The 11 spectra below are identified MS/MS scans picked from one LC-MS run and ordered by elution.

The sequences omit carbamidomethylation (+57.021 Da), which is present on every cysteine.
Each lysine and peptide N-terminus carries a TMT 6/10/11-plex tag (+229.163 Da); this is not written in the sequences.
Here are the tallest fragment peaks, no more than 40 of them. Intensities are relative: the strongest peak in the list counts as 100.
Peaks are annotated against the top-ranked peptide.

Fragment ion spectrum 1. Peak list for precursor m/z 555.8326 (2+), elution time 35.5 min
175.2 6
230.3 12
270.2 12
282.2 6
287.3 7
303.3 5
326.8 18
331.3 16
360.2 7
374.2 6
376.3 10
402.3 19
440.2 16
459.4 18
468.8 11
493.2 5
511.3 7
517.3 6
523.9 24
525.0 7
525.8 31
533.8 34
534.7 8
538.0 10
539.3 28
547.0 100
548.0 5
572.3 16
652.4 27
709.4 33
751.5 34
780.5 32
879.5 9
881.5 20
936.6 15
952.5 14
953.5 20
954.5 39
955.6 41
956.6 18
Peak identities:
175.2 → y1
360.2 → y3
459.4 → y4
230.3 → y4++
572.3 → y5
709.4 → y6
780.5 → y7
331.3 → b1
402.3 → b2
539.3 → b3
652.4 → b4
326.8 → b4++
751.5 → b5
376.3 → b5++
879.5 → b6
936.6 → b7
303.3 → a1
374.2 → a2
511.3 → a3
547.0 → p-H2O++
Peptide call: TAHLVQGR (0.99)
Formula: C45[13C]4H84N15[15N]O13
Matched intensity: 56%
Bonds covered: 7 of 7
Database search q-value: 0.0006
Precursor neutral mass: 1109.651 Da

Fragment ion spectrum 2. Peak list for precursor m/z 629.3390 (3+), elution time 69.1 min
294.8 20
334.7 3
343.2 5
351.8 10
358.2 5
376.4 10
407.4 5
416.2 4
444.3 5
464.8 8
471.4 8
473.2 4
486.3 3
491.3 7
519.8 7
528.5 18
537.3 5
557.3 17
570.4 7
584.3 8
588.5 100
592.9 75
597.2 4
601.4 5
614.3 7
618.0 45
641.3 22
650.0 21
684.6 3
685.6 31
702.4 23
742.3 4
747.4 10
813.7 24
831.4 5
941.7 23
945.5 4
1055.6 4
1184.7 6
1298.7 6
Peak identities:
376.4 → y1
491.3 → y2
588.5 → y3
294.8 → y3++
702.4 → y4
351.8 → y4++
831.4 → y5
945.5 → y6
537.3 → y7++
601.4 → y8++
444.3 → b2
557.3 → b3
685.6 → b4
813.7 → b5
941.7 → b6
471.4 → b6++
1055.6 → b7
1184.7 → b8
592.9 → b8++
1298.7 → b9
650.0 → b9++
570.4 → y3-H2O
684.6 → y4-H2O
528.5 → b7++ or y7-H2O++
Peptide call: DVLQQQNENPDK (0.99)
Formula: C74[13C]8H134N20[15N]2O28
Matched intensity: 75%
Bonds covered: 10 of 11
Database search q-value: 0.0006
Precursor neutral mass: 1884.995 Da

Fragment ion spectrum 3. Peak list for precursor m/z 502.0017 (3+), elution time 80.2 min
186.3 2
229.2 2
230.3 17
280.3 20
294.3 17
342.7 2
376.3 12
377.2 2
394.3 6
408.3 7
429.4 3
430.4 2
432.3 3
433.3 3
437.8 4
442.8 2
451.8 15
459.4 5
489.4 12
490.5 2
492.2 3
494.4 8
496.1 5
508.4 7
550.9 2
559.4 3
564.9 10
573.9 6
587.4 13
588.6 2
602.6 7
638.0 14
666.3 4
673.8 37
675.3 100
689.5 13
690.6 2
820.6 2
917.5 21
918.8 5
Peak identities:
376.3 → y1
489.4 → y2
602.6 → y3
689.5 → y4
820.6 → y5
917.5 → y6
459.4 → y6++
587.4 → b1
294.3 → b1++
408.3 → b3++
451.8 → b4++
508.4 → b5++
564.9 → b6++
559.4 → a1
496.1 → p-H2O+++
377.2 → y1 isotope
490.5 → y2 isotope
588.6 → b1 isotope
690.6 → y4 isotope
Peptide call: KPMSLIK (0.99)
Formula: C61[13C]12H129N12[15N]3O15S
Matched intensity: 39%
Bonds covered: 6 of 6
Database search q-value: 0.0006
Precursor neutral mass: 1502.983 Da

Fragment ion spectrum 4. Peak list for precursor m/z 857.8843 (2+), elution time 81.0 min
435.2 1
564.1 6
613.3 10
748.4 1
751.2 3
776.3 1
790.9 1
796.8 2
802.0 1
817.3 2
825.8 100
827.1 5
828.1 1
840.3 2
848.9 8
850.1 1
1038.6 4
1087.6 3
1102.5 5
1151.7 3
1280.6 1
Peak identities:
435.2 → y3
564.1 → y4
1102.5 → y8
613.3 → b4
1151.7 → b8
1280.6 → b9
848.9 → p-H2O++
Peptide call: GPNDYM[+15.9949]LDEMER (0.90)
Formula: C68[13C]4H112N17[15N]O26S2
Matched intensity: 21%
Bonds covered: 3 of 11
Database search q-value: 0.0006
Precursor neutral mass: 1713.754 Da

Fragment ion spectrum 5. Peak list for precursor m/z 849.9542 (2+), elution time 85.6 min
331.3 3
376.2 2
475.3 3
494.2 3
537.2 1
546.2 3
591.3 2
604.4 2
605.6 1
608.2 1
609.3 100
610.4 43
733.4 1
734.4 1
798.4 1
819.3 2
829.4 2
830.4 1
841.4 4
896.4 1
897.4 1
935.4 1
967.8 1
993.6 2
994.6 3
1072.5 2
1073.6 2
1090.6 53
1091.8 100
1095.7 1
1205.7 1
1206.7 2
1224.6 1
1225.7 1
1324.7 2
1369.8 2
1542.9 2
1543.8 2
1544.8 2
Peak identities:
376.2 → y1
475.3 → y2
604.4 → y3
993.6 → y6
1090.6 → y7
331.3 → b1
494.2 → b2
609.3 → b3
1073.6 → y7-NH3
591.3 → b3-H2O
1206.7 → b8-H2O
610.4 → b3 isotope
Peptide call: TYDPPYEEVK (0.99)
Formula: C73[13C]8H121N13[15N]2O24
Matched intensity: 60%
Bonds covered: 7 of 9
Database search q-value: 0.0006
Precursor neutral mass: 1697.894 Da

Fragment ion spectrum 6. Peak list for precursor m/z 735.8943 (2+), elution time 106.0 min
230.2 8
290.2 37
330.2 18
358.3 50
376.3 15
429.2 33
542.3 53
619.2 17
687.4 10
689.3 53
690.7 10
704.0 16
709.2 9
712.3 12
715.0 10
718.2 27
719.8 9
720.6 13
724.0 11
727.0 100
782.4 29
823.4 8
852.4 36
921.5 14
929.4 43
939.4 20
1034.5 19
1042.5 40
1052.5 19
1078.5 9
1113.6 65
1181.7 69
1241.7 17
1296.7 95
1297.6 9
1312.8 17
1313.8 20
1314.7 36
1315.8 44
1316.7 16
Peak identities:
290.2 → y2
619.2 → y5
782.4 → y6
929.4 → y7
1042.5 → y8
1113.6 → y9
358.3 → b1
429.2 → b2
542.3 → b3
689.3 → b4
852.4 → b5
939.4 → b6
1052.5 → b7
1181.7 → b8
1296.7 → b9
921.5 → b6-H2O
1034.5 → b7-H2O
330.2 → a1
727.0 → p-H2O++
1297.6 → b9 isotope
Peptide call: QALFYSLEDR (0.99)
Formula: C64[13C]4H104N15[15N]O20
Matched intensity: 72%
Bonds covered: 9 of 9
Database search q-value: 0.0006
Precursor neutral mass: 1469.774 Da

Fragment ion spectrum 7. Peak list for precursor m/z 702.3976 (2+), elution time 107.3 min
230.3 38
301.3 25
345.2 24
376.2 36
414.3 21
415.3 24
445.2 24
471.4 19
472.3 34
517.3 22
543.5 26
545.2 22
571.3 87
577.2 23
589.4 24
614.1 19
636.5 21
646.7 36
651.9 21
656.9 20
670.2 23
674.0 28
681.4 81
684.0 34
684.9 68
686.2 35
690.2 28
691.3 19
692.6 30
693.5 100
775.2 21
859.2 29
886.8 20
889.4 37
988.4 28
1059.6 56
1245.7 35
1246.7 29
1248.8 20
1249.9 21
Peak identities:
1059.6 → y10
545.2 → b3
889.4 → b6
988.4 → b7
414.3 → b2-H2O
517.3 → a3
345.2 → b1 or y3
693.5 → p-H2O++
Peptide call: DSICLAVAIGR (0.98)
Formula: C57[13C]4H107N16[15N]O18S
Matched intensity: 24%
Bonds covered: 4 of 10
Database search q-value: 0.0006
Precursor neutral mass: 1402.781 Da

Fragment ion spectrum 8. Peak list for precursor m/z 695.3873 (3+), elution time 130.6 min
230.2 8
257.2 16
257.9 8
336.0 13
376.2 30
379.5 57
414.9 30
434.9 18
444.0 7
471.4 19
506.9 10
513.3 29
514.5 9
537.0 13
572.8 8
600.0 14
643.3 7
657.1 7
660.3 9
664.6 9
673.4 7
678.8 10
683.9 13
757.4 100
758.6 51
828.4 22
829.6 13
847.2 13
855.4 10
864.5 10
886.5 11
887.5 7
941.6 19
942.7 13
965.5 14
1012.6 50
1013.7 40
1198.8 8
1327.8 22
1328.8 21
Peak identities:
376.2 → y1
513.3 → y2
257.2 → y2++
660.3 → y3
886.5 → y5
444.0 → y5++
537.0 → y6++
572.8 → y7++
828.4 → b5
414.9 → b5++
941.6 → b6
471.4 → b6++
1012.6 → b7
506.9 → b7++
1198.8 → b8
600.0 → b8++
379.5 → y4++ or b4++
664.6 → y9++ or b9++
757.4 → y4 or b4
1327.8 → y9 or b9
514.5 → y2 isotope
887.5 → y5 isotope
942.7 → b6 isotope
1013.7 → b7 isotope
Peptide call: QWVNALAWEPFHK (0.99)
Formula: C95[13C]8H148N22[15N]2O22
Matched intensity: 71%
Bonds covered: 7 of 12
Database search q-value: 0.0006
Precursor neutral mass: 2083.140 Da

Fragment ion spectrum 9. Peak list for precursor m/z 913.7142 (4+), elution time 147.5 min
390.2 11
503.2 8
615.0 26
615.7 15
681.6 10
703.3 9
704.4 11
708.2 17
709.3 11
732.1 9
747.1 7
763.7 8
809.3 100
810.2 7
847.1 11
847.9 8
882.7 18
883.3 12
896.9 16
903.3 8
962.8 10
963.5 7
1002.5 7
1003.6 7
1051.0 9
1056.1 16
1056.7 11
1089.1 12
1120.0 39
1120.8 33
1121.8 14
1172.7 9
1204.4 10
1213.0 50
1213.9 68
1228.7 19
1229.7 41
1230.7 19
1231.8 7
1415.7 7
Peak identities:
390.2 → y3
503.2 → y4
703.3 → y6
1002.5 → y9
1228.7 → y11
615.0 → y11++
681.6 → b11++
732.1 → b12++
847.1 → b14++
882.7 → b15++
962.8 → b16++
1120.0 → b19++
1213.0 → b20++
Peptide call: IGLPVPHGFTITTEACGEQWPEGLEAEISQR (0.90)
Formula: C159[13C]4H252N41[15N]O51S
Matched intensity: 32%
Bonds covered: 11 of 30
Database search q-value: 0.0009
Precursor neutral mass: 3650.828 Da

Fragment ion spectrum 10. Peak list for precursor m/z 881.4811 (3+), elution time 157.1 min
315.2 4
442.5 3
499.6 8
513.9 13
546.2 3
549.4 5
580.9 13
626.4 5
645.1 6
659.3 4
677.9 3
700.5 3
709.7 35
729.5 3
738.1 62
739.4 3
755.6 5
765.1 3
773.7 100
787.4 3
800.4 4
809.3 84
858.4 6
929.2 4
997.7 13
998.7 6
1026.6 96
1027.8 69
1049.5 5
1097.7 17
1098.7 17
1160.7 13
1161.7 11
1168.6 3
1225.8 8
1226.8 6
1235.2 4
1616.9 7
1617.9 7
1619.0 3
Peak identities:
787.4 → y6
1026.6 → y9
513.9 → y9++
1097.7 → y10
549.4 → y10++
1168.6 → y11
1225.8 → y12
677.9 → y13++
442.5 → b2
626.4 → b4
755.6 → b5
997.7 → b7
1160.7 → b8
580.9 → b8++
709.7 → b10++
738.1 → b11++
773.7 → b12++
1616.9 → b13
809.3 → b13++
315.2 → a1
998.7 → b7 isotope
1161.7 → b8 isotope
1226.8 → y12 isotope
1617.9 → b13 isotope
Peptide call: IVAIEELYQEGAAPAAQLEELR (0.99)
Formula: C115[13C]4H193N28[15N]O38
Matched intensity: 78%
Bonds covered: 11 of 21
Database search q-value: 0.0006
Precursor neutral mass: 2641.421 Da

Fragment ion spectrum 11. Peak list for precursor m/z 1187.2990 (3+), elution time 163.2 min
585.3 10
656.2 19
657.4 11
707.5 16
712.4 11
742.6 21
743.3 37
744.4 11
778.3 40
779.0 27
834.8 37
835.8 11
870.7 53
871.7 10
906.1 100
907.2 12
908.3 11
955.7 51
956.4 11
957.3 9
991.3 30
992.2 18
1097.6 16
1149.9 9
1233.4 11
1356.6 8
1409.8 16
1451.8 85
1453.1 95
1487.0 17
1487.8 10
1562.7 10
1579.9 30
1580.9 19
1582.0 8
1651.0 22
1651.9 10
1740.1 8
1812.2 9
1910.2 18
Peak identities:
585.3 → y5
656.2 → y6
743.3 → y7
1097.6 → y11
1451.8 → y14
1579.9 → y15
712.4 → b4
1356.6 → b10
707.5 → b11++
1740.1 → b15
870.7 → b15++
906.1 → b16++
1910.2 → b17
955.7 → b17++
991.3 → b18++
1453.1 → b27++
1562.7 → y15-NH3
1651.0 → y16 or b14-H2O
744.4 → y7 isotope
1580.9 → y15 isotope
Peptide call: QQLLSLDEAEGAALAAVAQPQEGALLSAPDPTR (0.90)
Formula: C151[13C]4H256N41[15N]O53
Matched intensity: 68%
Bonds covered: 12 of 32
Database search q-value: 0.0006
Precursor neutral mass: 3558.875 Da

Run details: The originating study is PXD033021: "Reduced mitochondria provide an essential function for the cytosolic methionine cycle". The sample originates from Paratrimastix pyriformis. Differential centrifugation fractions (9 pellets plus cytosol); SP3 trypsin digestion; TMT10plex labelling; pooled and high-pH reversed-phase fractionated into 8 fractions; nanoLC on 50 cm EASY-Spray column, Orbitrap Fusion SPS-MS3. Conditions of this sample: material: cells; tmt channels: differential centrifugation subcellular fractions (LOPIT). Digestion: trypsin. These are CID spectra acquired on Orbitrap Fusion. Fragment m/z values are accurate only to about 0.5.